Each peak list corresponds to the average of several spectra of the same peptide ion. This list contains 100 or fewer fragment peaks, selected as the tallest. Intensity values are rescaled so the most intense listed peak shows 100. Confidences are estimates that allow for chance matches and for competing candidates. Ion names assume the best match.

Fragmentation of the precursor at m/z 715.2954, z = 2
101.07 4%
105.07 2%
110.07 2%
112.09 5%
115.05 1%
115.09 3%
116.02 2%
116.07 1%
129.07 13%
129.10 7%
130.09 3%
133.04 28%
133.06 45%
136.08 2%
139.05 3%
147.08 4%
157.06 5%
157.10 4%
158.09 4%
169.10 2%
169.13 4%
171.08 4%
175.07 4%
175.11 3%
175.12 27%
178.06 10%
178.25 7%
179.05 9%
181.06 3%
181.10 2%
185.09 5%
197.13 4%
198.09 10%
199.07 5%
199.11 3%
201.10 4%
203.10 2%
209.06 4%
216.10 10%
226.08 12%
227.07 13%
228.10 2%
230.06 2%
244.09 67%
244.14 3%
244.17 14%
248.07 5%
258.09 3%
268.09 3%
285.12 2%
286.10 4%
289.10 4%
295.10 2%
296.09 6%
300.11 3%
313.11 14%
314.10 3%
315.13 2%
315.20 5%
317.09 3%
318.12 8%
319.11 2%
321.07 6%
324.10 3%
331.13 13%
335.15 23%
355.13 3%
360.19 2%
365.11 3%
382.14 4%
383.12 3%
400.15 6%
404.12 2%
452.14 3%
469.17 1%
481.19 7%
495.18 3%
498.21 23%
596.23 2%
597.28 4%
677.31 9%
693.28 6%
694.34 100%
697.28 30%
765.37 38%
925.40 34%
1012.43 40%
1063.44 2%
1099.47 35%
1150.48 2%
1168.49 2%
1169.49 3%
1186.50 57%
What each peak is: 175.12: y1+, 335.15: y2+, 498.21: y3+, 597.28: y4+, 694.34: y5+, 765.37: y6+, 925.40: y7+, 1012.43: y8+, 1099.47: y9+, 1186.50: y10+, 244.09: b2+, 331.13: b3+, 158.09: y1-NH3+, 318.12: y2-NH3+, 481.19: y3-NH3+, 677.31: y5-NH3+, 1168.49: y10-H2O+, 226.08: b2-H2O+, 227.07: b2-NH3+, 313.11: b3-H2O+, 314.10: b3-NH3+, 400.15: b4-H2O+, 216.10: a2+, 147.08: internal-SS-CO, 157.06: internal-SS-H2O, 169.10: internal-AP, 169.13: internal-PV-CO, 175.07: internal-SS, 197.13: internal-PV, 230.06: internal-SC[Carbamidomethyl]-H2O, 248.07: internal-SC[Carbamidomethyl], 319.11: internal-SC[Carbamidomethyl]A, 324.10: internal-YC[Carbamidomethyl], 360.19: internal-PVY, 101.07: imm. Q, 112.09: imm. R-NH3, 133.04: imm. C(cam), 136.08: imm. Y, 1169.49: y10-H2O+ isotope
Top candidate: DQSSSC[Carbamidomethyl]APVYC[Carbamidomethyl]R, near certain, 99%
Chemical formula: C56H88N18O22S2; Share of listed intensity explained: 69%; Bonds covered: 10 of 11; Source protein: Keratin-associated protein 9-4 (KRTAP9-4, Q9BYQ2); Protein positions: 91-102; Order not shown by the fragments: D1-Q2

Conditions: Sample source (organism): Homo sapiens. Fragmentation technique: HCD.